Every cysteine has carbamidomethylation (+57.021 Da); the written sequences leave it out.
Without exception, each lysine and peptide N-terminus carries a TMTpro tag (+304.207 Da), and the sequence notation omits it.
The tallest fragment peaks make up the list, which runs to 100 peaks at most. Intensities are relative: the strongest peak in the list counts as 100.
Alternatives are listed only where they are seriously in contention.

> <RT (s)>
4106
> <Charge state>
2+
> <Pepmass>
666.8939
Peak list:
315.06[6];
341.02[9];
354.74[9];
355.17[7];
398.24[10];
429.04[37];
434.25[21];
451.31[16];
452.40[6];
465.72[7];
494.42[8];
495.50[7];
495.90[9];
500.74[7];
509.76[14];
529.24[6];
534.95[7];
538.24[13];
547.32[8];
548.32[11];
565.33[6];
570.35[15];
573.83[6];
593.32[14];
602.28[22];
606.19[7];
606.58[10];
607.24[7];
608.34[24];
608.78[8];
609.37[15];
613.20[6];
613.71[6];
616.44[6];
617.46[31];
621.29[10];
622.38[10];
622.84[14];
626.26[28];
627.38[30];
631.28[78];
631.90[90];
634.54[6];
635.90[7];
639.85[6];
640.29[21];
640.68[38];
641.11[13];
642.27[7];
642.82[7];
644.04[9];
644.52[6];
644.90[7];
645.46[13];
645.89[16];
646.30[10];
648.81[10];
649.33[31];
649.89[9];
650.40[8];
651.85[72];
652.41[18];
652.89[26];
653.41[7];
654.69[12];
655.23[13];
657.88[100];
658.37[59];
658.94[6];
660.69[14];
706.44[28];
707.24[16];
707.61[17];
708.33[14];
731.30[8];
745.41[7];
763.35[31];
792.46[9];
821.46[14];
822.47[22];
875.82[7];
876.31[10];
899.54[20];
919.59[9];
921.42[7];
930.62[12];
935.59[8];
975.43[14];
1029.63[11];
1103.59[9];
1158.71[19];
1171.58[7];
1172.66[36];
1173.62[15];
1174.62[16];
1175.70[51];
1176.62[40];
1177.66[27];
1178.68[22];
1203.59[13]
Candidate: ELLAQAVER [0.90]
Mods: only the fixed ones; Chemical formula: C52[13C]7H102N14[15N]2O18; Bond coverage: 6 of 8; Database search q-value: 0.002; Taxon: Streptomyces formicae; Precursor neutral mass: 1331.773 Da; Order not fixed by the main ion series: L3-A4, Q5-A6
Marked peaks: 657.88 p-H2O++ | 602.28 y5 | 434.25 b1 | 899.54 y8 | 1158.71 b8 | 930.62 b6 | 1029.63 b7 | 731.30 b4 | 547.32 b2 | 529.24 b2-H2O

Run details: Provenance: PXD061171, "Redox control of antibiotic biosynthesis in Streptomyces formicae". Species sampled: Streptomyces formicae. Experimental condition: material: whole-cell biomass; medium: SFM agar; time: 5 days growth. Enzyme used for proteolysis: trypsin. Instrument: Orbitrap Eclipse; fragmentation: CID. Fragment masses are of low resolution, good to about 0.5 m/z.